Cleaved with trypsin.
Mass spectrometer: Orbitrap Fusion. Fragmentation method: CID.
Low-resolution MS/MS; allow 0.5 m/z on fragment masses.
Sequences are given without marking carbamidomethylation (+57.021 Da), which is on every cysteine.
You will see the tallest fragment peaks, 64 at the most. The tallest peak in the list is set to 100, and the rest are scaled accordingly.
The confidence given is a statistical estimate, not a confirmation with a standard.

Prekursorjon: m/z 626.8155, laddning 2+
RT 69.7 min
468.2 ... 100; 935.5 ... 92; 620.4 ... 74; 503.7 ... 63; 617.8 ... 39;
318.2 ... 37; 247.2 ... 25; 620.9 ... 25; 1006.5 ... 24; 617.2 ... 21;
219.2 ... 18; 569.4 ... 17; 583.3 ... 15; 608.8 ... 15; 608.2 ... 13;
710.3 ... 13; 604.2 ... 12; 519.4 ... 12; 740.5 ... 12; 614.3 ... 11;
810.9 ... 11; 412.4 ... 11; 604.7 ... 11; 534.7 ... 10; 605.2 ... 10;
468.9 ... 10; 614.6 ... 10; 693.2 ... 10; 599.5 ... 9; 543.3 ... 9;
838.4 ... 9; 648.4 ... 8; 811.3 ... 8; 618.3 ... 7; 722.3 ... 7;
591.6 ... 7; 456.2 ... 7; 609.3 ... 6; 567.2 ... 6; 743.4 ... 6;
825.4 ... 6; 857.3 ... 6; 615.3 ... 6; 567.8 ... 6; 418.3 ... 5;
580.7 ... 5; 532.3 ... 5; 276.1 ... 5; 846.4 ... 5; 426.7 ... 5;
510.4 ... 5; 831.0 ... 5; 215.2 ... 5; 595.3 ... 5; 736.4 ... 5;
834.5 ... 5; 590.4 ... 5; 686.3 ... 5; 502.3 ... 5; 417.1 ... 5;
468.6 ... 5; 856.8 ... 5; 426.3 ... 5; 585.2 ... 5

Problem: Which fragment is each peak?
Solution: 276.1 = y(2) +TR | 510.4 = y(4) +SF | 710.3 = y(6) +AE | 838.4 = y(8) +GA | 935.5 = y(9) +P | 468.2 = y(9)++ | 1006.5 = y(10) +A | 503.7 = y(10)++ | 247.2 = b(2) +VF | 318.2 = b(3) +A | 543.3 = b(6) +PGA | 614.3 = b(7) +A | 743.4 = b(8) +E | 219.2 = a(2) | 617.8 = precursor-H2O++

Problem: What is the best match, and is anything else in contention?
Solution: VFAPGAAESFTR
ID confidence: 0.99
Next best: none close

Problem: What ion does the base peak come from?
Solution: That peak, m/z 468.2, is y(9)++: the last 9 residues (PGAAESFTR), charge 2+.

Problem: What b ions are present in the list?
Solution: b2, b3, b6, b7 and b8.